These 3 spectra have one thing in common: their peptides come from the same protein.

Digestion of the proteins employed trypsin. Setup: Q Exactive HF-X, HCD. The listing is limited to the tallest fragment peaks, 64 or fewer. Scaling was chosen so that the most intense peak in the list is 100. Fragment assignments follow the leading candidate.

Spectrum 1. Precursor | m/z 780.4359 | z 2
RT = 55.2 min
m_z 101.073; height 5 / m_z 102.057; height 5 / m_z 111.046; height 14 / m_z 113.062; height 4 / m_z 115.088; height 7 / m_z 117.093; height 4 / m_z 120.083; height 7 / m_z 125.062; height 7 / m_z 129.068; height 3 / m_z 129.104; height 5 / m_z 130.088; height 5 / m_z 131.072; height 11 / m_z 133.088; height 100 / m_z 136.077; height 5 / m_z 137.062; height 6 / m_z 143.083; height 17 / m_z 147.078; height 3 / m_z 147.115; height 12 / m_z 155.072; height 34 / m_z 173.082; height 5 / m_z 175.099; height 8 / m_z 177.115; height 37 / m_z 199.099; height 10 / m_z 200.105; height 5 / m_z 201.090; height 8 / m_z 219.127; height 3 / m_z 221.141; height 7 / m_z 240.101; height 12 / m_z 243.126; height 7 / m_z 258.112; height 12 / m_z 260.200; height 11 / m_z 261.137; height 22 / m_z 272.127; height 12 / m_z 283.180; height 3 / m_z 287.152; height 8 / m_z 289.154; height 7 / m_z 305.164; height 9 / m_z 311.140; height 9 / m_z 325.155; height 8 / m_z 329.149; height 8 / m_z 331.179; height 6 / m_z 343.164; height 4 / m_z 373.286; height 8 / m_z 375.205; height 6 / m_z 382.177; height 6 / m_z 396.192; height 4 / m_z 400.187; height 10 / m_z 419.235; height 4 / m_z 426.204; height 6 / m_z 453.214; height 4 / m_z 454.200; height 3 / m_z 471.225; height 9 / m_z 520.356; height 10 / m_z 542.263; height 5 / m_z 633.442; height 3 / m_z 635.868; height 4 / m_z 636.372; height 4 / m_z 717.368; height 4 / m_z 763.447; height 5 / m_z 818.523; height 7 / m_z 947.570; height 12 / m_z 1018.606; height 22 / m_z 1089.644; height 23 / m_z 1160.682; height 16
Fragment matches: 147.115 -> y1, 260.200 -> y2, 373.286 -> y3, 520.356 -> y4, 633.442 -> y5, 818.523 -> y7, 947.570 -> y8, 1018.606 -> y9, 1089.644 -> y10, 1160.682 -> y11, 143.083 -> b2, 272.127 -> b3, 400.187 -> b4, 471.225 -> b5, 542.263 -> b6, 129.104 -> y1-H2O, 130.088 -> y1-NH3, 635.868 -> y12-H2O++, 382.177 -> b4-H2O, 453.214 -> b5-H2O, 454.200 -> b5-NH3, 115.088 -> a2, 311.140 -> internal-AEQ-H2O, 329.149 -> internal-AEQ, 343.164 -> internal-AAAE, 101.073 -> imm Q, 102.057 -> imm E, 120.083 -> imm F, 636.372 -> y12-H2O++ isotope
Best candidate: AAEQAAAENALFIIK, 99%

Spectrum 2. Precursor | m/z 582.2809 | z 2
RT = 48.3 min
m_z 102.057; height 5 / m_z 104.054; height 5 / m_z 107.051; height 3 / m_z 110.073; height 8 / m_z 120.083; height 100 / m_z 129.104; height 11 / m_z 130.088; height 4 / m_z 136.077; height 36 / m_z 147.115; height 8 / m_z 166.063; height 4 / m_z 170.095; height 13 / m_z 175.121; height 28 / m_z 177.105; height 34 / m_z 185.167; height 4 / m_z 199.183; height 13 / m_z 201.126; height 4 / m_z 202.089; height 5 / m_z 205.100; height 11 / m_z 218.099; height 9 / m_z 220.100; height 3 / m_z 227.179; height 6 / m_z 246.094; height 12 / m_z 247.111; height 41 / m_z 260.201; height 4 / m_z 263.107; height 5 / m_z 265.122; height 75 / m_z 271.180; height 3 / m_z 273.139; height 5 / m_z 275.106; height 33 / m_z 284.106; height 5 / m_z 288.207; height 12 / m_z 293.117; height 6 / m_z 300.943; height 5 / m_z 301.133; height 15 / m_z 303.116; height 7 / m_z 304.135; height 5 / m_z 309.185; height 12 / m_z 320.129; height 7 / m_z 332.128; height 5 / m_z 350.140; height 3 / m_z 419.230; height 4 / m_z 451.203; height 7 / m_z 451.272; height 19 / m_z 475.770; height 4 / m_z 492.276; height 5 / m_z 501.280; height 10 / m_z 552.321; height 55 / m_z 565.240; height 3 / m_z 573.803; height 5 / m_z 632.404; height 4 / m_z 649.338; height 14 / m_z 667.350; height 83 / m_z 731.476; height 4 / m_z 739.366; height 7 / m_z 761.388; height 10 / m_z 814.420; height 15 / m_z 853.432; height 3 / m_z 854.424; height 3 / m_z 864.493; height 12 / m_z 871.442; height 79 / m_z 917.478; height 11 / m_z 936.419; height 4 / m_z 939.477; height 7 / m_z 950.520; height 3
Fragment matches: 175.121 -> y1, 288.207 -> y2, 451.272 -> y3, 552.321 -> y4, 667.350 -> y5, 814.420 -> y6, 871.442 -> y7, 293.117 -> b2, 350.140 -> b3, 271.180 -> y2-NH3, 649.338 -> y5-H2O, 853.432 -> y7-H2O, 275.106 -> b2-H2O, 332.128 -> b3-H2O, 102.057 -> a1, 265.122 -> a2, 177.105 -> internal-GF-CO, 205.100 -> internal-GF, 263.107 -> internal-FD, 320.129 -> internal-GFD, 120.083 -> imm F, 136.077 -> imm Y
Best candidate: EYGFDTYIR, 99%

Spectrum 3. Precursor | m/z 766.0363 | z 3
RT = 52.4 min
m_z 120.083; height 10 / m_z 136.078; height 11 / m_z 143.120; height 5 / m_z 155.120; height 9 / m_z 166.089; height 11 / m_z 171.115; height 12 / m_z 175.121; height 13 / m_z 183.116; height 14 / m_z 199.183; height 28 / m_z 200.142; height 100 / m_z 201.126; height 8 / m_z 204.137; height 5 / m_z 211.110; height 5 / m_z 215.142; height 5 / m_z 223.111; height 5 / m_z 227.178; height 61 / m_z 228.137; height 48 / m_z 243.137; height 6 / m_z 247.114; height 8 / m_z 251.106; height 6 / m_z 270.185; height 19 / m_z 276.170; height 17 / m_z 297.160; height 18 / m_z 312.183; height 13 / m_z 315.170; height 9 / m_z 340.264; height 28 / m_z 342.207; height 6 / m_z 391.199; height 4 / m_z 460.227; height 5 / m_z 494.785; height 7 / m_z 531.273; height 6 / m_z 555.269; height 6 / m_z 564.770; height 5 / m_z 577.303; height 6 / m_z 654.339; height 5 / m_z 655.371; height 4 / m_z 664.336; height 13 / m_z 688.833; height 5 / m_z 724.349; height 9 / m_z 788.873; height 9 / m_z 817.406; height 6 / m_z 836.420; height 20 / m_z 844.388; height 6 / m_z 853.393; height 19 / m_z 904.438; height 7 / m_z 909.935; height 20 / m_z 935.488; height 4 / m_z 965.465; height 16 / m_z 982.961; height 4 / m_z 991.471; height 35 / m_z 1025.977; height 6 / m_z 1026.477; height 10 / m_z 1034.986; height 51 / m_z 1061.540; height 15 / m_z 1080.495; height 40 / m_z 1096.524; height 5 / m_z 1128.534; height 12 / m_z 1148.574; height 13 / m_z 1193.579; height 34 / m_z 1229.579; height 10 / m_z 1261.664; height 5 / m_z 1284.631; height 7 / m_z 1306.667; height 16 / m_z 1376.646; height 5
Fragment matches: 175.121 -> y1, 312.183 -> y2, 555.269 -> y4, 654.339 -> y5, 817.406 -> y6, 904.438 -> y7, 991.471 -> y8, 1128.534 -> y9, 564.770 -> y9++, 1229.579 -> y10, 1376.646 -> y11, 688.833 -> y11++, 724.349 -> y12++, 788.873 -> y13++, 853.393 -> y14++, 909.935 -> y15++, 1034.986 -> y17++, 228.137 -> b2, 315.170 -> b3, 844.388 -> y14-H2O++, 982.961 -> y16-NH3++, 1025.977 -> y17-H2O++, 1026.477 -> y17-NH3++, 211.110 -> b2-NH3, 297.160 -> b3-H2O, 460.227 -> b4-H2O, 200.142 -> a2, 183.116 -> internal-LS-H2O, 201.126 -> internal-LS, 215.142 -> internal-LE-CO, 223.111 -> internal-SY-CO, 243.137 -> internal-LE, 251.106 -> internal-SY, 120.083 -> imm F, 136.078 -> imm Y
Best candidate: NLSYLEEAFTHSSYVNEHR, 99%
Likely co-fragmented peptide: ILILDEATSSVDTR/2 at m/z 766.93, with 227.178 -> b2, 276.170 -> y2, 340.264 -> b3, 391.199 -> y3, 577.303 -> y5, 664.336 -> y6, 836.420 -> y8, 965.465 -> y9, 1080.495 -> y10, 1193.579 -> y11, 1306.667 -> y12

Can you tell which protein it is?
Ribonuclease 3 (rnc, A0AAW9KB63, Carnobacterium maltaromaticum).

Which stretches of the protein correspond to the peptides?
NLSYLEEAFTHSSYVNEHR (19-37), EYGFDTYIR (94-102), AAEQAAAENALFIIK (215-229).

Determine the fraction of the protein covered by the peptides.
Out of 231 residues, 43; that is 19%.